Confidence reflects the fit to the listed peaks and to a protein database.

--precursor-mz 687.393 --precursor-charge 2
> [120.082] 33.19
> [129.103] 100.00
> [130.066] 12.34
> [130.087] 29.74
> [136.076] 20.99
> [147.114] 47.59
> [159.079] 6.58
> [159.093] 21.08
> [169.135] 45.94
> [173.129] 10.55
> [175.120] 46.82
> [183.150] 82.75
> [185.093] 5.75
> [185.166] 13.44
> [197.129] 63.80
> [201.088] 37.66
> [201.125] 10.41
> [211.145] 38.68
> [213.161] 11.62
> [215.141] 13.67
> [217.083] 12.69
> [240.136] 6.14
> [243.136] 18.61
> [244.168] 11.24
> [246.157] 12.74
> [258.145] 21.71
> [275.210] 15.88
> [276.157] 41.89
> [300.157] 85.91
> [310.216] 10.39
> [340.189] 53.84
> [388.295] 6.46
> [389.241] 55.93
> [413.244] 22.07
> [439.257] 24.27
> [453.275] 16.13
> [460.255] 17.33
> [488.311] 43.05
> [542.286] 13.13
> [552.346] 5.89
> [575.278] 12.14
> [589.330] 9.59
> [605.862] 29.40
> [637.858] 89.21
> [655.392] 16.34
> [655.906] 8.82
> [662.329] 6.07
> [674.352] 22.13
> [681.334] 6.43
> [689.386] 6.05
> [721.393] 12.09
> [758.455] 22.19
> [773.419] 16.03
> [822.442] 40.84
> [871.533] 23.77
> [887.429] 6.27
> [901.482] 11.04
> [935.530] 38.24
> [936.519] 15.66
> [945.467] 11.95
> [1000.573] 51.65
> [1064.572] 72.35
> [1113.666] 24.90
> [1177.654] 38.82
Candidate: VPIEITM(+15.99)GELKK (confidence 99%)
Modified residues: oxidation on M7 | Molecular formula: C61H108N14O19S | Bonds covered: 9 of 11 | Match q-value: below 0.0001 | Measured neutral mass: 1372.771 Da | Residues the ladder does not order: M7-E9
Annotation: y_1-H2O = 129.10; y_1-NH3 = 130.09; y_1 = 147.11; a_2 = 169.14; b_2 = 197.13; y_2 = 275.21; int GEL = 300.16; b_3 = 310.22; int PIE = 340.19; y_3 = 388.30; b_4 = 439.26; int PIEI = 453.28; b_5 = 552.35; y_10++ = 589.33; y_11-CH4SO++ = 605.86; y_11++ = 637.86; prec-CH4SO++ = 655.39; y_6 = 721.39; y_7 = 822.44; y_8-CH4SO = 871.53; y_8 = 935.53; y_9-CH4SO = 1000.57; y_9 = 1064.57; y_10 = 1177.65

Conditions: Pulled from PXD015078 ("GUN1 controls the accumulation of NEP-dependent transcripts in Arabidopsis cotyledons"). Species of origin: Arabidopsis thaliana. Soluble protein extracts from 6-day-old seedlings grown on plates with or without the plastid translation inhibitor lincomycin were analysed by DDA proteomics to find chloroplast transit peptide fragments. Wild type and gun1 mutants were compared; the runs here are wild type (Col-0) only. The sample: strain: Col-0; genotype: wild type; material: seedlings (cotyledons); treatment: lincomycin; time: 6 days after sowing; extract: soluble protein fraction. Proteolysis: trypsin. Data acquired on Q Exactive.